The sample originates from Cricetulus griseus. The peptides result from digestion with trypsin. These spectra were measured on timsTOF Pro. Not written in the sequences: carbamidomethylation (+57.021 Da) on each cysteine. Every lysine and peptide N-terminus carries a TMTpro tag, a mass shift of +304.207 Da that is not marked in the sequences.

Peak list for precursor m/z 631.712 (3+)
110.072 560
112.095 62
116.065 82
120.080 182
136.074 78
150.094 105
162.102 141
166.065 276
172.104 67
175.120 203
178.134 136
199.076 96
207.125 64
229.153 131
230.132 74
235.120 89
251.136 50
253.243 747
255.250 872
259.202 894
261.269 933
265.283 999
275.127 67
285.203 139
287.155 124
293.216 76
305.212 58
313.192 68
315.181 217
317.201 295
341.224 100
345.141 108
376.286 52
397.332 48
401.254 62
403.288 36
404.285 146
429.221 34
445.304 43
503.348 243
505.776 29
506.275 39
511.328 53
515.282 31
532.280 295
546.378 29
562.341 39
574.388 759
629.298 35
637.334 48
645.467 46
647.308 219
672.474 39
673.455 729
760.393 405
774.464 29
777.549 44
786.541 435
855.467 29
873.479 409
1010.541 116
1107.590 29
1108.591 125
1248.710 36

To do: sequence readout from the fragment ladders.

The neutral mass is 1892.114 Da for the 3+ precursor at m/z 631.712.

Beginning at water plus a proton (19.018), read the y ions from the C-terminus:
y1 175.120: +156.102 = R
y ion 532.280: +357.160 = an unassigned stretch
y ion 647.308: +115.028 = D
y ion 760.393: +113.085 = L/I
y ion 873.479: +113.086 = L/I
y ion 1010.541: +137.062 = H
y ion 1107.590: +97.049 = P
Step from the final y ion to the whole peptide (MH+): 785.53 = an unassigned stretch

Stepping through the b ions from the N-terminus, beginning from a proton (1.007):
b1 404.285: +403.278 = V with the terminal +304.21
b2 503.348: +99.063 = V
b3 574.388: +71.040 = A
b4 673.455: +99.067 = V
b5 786.541: +113.086 = L/I

Sequence with mass gaps: VVAVLPHLLD[gap 357.160]R. Each L may be isoleucine.

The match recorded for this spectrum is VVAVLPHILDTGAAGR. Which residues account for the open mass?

Gap 357.160 -> TGAAG (357.165)
Peptide mass: 1892.117 Da (calculated).

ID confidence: confident
Identified fragments: 110.072: immonium H, 175.120: y1, 305.212: cleaved tag, 345.141: int. DTGA, 376.286: a1, 404.285: b1, 503.348: b2, 505.776: y10²⁺, 532.280: y6, 574.388: b3, 629.298: y7-H2O, 647.308: y7, 673.455: b4, 760.393: y8, 786.541: b5, 855.467: y9-H2O, 873.479: y9, 1010.541: y10, 1107.590: y11